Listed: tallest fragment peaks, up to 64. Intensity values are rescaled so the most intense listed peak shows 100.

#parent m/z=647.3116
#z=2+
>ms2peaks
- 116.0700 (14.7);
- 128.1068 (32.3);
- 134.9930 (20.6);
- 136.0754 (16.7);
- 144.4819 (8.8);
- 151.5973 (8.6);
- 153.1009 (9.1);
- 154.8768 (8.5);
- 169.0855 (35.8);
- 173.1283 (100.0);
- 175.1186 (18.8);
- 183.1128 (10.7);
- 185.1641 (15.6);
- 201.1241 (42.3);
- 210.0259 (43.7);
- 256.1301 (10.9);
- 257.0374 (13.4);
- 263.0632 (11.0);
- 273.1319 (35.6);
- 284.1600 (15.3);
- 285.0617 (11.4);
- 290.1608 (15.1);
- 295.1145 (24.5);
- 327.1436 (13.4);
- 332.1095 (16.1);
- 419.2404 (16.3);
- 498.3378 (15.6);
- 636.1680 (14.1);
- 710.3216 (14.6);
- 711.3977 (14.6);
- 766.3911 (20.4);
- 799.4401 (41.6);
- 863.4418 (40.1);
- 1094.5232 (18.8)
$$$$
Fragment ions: {"175.12": "y1+", "419.24": "y3+", "766.39": "y6+", "863.44": "y7+", "201.12": "b2+", "799.44": "y7-CH4SO+", "183.11": "b2-H2O+", "173.13": "a2+", "332.11": "internal TDD"}
Sequence: VTDDPM(+15.99)VTPFR
Probability correct: 99%
Alternative assignments: none
Modifications: oxidation on M6
Chemical formula: C56H88N14O19S
Error: +1.2 ppm
Backbone bonds with an ion: 5 of 10
From protein: NAD(P)H-quinone oxidoreductase subunit I (ndhI, Q31NJ5)
Taxon: Synechococcus elongatus
Stretches of unproven order: V1-T2, M6-T8, P9-F10

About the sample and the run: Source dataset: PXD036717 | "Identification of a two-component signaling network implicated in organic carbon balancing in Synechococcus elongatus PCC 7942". The sample derives from Synechococcus elongatus PCC 7942 = FACHB-805. Experimental condition: strain: PCC 7942; material: cells; genotype: sucrose export strain (CscB-SPS); extract: streptavidin-enriched biotinylated proteins; comparison: RpaA-APEX2 bait versus parent strain without fusion. The peptides come from proteins digested with trypsin. Acquired on Q Exactive. Note that fragments of known charge are reported as if singly charged.